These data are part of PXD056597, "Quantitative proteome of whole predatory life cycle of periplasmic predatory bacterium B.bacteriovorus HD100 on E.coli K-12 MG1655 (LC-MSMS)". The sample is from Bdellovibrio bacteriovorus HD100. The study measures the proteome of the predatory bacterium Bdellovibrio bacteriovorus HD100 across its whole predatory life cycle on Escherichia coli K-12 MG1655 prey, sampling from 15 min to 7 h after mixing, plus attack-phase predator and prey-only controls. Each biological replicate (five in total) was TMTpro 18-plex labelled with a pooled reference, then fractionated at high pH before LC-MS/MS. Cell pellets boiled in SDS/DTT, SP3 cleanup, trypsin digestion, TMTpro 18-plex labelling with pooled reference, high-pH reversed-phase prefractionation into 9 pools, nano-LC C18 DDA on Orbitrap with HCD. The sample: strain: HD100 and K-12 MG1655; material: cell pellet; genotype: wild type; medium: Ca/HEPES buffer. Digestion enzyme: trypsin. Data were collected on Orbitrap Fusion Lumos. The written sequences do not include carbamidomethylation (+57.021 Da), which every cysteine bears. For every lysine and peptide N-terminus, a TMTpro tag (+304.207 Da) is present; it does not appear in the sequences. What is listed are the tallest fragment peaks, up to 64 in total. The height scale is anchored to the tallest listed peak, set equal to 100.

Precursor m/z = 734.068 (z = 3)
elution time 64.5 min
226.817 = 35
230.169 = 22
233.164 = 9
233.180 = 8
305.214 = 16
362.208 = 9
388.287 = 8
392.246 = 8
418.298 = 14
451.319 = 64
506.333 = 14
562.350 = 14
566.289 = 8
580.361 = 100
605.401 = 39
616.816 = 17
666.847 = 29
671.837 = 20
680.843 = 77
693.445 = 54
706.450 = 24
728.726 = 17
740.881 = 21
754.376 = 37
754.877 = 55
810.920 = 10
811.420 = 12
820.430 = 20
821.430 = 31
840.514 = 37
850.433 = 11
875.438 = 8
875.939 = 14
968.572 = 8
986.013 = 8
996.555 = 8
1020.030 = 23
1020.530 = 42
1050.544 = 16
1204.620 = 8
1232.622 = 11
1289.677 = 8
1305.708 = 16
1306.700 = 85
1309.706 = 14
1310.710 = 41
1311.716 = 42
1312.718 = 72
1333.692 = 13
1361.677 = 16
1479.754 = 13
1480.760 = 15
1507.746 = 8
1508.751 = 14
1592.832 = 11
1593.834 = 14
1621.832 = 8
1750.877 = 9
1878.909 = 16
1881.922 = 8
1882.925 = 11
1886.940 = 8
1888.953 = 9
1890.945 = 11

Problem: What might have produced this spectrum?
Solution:
* FRDGSYTTQFIEK (confidence 99%)

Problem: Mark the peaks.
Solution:
mz,ion
305.214,intact tag
362.208,b3^2+
451.319,y1
562.350,y2-H2O
566.289,b7^2+
580.361,y2
616.816,b8^2+
671.837,b9-H2O^2+
680.843,b9^2+
693.445,y3
754.376,b10^2+
754.877,b10^2+ isotope
810.920,b11^2+
811.420,b11^2+ isotope
840.514,y4
850.433,b5-NH3
875.438,b12^2+
875.939,b12^2+ isotope
968.572,y5
1204.620,a8
1232.622,b8
1479.754,a10
1480.760,a10 isotope
1507.746,b10
1508.751,b10 isotope

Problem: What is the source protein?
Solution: Pyruvate carboxylase (Bd3861, Q6MGR3), residues 433 to 445.

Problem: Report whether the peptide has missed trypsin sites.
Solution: After R2; 1 in total.